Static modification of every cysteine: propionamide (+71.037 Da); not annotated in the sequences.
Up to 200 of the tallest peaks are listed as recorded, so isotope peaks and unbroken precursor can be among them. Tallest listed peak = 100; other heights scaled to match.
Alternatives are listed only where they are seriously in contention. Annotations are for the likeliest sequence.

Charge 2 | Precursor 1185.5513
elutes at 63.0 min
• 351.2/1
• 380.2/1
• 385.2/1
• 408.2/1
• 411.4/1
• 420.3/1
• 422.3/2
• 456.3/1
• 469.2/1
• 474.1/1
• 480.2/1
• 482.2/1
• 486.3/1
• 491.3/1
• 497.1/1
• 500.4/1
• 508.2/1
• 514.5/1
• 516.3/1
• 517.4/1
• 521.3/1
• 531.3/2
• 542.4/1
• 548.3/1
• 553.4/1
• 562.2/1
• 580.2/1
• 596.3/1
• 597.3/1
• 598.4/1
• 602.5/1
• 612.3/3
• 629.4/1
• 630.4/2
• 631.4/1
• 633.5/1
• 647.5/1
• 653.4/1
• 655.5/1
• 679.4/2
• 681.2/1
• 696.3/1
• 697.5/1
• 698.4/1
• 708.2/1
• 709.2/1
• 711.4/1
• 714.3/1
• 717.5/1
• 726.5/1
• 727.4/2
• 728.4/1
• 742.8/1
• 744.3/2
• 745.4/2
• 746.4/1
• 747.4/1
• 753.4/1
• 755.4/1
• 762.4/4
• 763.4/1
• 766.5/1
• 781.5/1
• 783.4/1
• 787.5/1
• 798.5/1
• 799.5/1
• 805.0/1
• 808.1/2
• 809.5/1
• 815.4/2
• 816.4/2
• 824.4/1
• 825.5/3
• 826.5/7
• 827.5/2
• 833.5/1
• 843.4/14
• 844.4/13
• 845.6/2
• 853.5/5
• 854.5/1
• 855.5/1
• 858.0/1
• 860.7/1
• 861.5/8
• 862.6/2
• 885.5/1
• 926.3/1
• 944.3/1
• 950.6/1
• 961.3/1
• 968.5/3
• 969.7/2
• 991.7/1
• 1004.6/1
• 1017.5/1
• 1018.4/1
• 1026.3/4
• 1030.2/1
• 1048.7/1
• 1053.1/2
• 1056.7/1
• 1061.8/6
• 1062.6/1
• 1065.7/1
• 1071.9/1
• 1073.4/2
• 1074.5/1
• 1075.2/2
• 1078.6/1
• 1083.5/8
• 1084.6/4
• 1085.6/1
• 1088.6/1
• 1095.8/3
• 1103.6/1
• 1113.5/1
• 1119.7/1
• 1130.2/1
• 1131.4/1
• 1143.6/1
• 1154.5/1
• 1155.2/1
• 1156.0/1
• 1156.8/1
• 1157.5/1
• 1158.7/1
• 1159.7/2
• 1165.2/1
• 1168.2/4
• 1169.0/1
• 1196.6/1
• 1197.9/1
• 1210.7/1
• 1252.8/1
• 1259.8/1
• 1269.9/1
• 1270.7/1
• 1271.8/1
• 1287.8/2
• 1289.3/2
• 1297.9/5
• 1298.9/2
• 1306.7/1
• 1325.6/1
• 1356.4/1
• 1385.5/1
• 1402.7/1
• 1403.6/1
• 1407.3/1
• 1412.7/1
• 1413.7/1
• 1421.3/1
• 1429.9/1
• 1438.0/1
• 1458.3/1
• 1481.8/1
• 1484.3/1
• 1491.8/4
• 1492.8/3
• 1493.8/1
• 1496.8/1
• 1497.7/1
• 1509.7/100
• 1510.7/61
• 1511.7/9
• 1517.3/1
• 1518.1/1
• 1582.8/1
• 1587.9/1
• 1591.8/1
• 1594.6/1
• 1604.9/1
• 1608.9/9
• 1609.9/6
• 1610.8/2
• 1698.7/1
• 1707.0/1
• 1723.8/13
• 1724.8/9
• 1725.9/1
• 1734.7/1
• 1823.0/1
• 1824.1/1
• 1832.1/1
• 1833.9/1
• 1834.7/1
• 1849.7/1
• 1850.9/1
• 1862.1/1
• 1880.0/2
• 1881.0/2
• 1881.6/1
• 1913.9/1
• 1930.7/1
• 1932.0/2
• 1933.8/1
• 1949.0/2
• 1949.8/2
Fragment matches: y4+ (422.3), y8+ (853.5), y9+ +D (968.5), y10+ +D (1083.5), y12+ +TL (1297.9), y14+ +PD (1509.7), y15+ +V (1608.9), y16+ +D (1723.8), y20++ (1026.3), y21++ +A (1061.8), b8+ (762.4), b9+ +V (861.5), b11+ +PD (1073.4), b19+ (1949.0), y14-H2O+ (1491.8), b7-NH3+ (630.4), b8-H2O+ (744.3), b9-H2O+ (843.4), b7-NH3+ isotope (631.4), b8+ isotope (763.4), y8+ isotope (854.5), y9+ isotope (969.7), b11+ isotope (1074.5), y10+ isotope (1084.6), y12+ isotope (1298.9), y14+ isotope (1510.7), y15+ isotope (1609.9), y16+ isotope (1724.8)
Assignment: FTAGNGVDVPDTLDDSNMVAFGK [0.99]
Modified residues: none
Theoretical neutral mass: 2369.0845 Da
Error: +1.5 ppm
Matched intensity: 59%
Cleavages seen: 10 of 22
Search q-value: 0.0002
Precursor neutral mass: 2369.088 Da
Order taken from the database: F1-T2, G4-V7, P10-D11, T12-L13, S16-V19, A20-K23

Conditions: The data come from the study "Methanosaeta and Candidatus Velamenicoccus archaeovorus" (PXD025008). Sample conditions: run type: fraction series; organism: Methanosaeta and Candidatus Velamenicoccus archaeovorus (enrichment culture); material: cells; medium: methanogenic medium with limonene as carbon source; extract: 10 000 S pellet (10kS cells); fraction: gel slice 02. Protein cleavage by trypsin. Mass spectrometer: LTQ Orbitrap Velos. Fragmentation method: CID. Fragment m/z values are accurate only to about 0.5.